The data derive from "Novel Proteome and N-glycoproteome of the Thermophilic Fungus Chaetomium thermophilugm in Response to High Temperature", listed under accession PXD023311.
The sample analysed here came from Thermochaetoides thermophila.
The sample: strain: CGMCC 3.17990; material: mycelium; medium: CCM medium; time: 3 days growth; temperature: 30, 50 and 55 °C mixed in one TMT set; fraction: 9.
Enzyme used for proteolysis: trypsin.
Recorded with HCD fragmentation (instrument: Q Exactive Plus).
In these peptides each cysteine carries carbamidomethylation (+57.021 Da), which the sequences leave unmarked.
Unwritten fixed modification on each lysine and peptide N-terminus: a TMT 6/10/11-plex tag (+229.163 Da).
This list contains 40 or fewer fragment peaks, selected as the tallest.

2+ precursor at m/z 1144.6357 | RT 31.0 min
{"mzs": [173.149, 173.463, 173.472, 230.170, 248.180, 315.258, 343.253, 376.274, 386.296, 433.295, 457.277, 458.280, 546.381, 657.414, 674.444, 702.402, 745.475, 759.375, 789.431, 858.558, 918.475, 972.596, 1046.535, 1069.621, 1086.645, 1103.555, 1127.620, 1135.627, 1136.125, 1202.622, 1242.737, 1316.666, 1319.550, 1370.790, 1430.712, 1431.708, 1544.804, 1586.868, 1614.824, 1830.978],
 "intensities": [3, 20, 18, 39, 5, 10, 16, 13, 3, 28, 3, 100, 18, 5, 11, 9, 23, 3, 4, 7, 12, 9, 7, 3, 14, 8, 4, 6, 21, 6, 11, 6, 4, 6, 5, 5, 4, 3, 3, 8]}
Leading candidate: IDPFSEQGVNNLAQLGK
Confidence in the match: 0.99
Chemical formula: C96[13C]8H168N24[15N]2O31
Calculated monoisotopic mass: 2287.2578 Da
Share of listed intensity explained: 86%
Backbone bonds with an ion: 15 of 16
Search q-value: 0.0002
Protein match: Coatomer subunit zeta (CTHT_0057140, G0SCG5)
Residues: 170-186
Taxon: Chaetomium thermophilum
Residues the ladder does not order: P3-F4
Explained peaks: y1 = 376.274; y2 = 433.295; y3 = 546.381; y4 = 674.444; y5 = 745.475; y6 = 858.558; y7 = 972.596; y8 = 1086.645; y10 = 1242.737; y11 = 1370.790; y13 = 1586.868; y15 = 1830.978; b1 = 343.253; b2 = 458.280; b4 = 702.402; b5 = 789.431; b6 = 918.475; b7 = 1046.535; b8 = 1103.555; b9 = 1202.622; b10 = 1316.666; b11 = 1430.712; b13 = 1614.824; y4-NH3 = 657.414; y8-NH3 = 1069.621; a1 = 315.258; precursor-H2O(2+) = 1135.627; precursor-NH3(2+) = 1136.125; intact tag = 230.170; b11 M+1 = 1431.708